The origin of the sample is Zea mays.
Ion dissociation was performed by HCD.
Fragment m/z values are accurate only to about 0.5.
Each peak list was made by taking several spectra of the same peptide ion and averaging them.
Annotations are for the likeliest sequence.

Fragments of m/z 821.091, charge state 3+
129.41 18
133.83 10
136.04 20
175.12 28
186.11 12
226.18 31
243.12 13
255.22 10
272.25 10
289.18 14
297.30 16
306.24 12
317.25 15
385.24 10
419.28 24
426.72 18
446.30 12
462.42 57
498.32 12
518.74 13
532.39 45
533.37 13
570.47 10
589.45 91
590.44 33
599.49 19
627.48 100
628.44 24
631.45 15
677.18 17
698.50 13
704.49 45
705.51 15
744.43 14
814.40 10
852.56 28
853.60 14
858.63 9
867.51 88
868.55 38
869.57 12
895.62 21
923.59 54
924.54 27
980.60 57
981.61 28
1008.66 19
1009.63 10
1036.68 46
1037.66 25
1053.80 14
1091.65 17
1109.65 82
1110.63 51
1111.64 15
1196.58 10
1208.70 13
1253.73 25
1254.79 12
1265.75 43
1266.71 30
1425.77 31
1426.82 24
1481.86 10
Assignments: 175.12 is y1 +R, 306.24 is y2 +M, 419.28 is y3 +L, 532.39 is y4 +I, 589.45 is y5 +G, 704.49 is y6 +D, 867.51 is y7 +Y, 980.60 is y8 +L, 1109.65 is y9 +E, 1208.70 is y10 +V, 1265.75 is y11 +G, 1425.77 is y12 +C(cam), 385.24 is b3 +LRD, 498.32 is b4 +L, 852.56 is b7 +EPQ, 923.59 is b8 +A, 462.42 is b8^2, 1036.68 is b9 +L, 1196.58 is b10 +C(cam), 1253.73 is b11 +G, 677.18 is b12^2 +V, 1481.86 is b13 +E, 289.18 is y2-NH3, 1091.65 is y9-H2O, 895.62 is a8, 1008.66 is a9, 627.48 is b5 or b11^2, 533.37 is y4 isotope, 590.44 is y5 isotope, 705.51 is y6 isotope, 853.60 is b7 isotope, 868.55 is y7 isotope, 924.54 is b8 isotope, 981.61 is y8 isotope, 1037.66 is b9 isotope, 1110.63 is y9 isotope, 1254.79 is b11 isotope, 1266.71 is y11 isotope, 1426.82 is y12 isotope
Proposed peptide: LRDLEPQALC(cam)GVELYDGILMR
ID confidence: 99%
Alternatives: none close
Formula: C107H177N29O33S2; Explained intensity: 78%; Cleavages seen: 16 of 20; Order not fixed by the main ion series: L1-D3, E5-Q7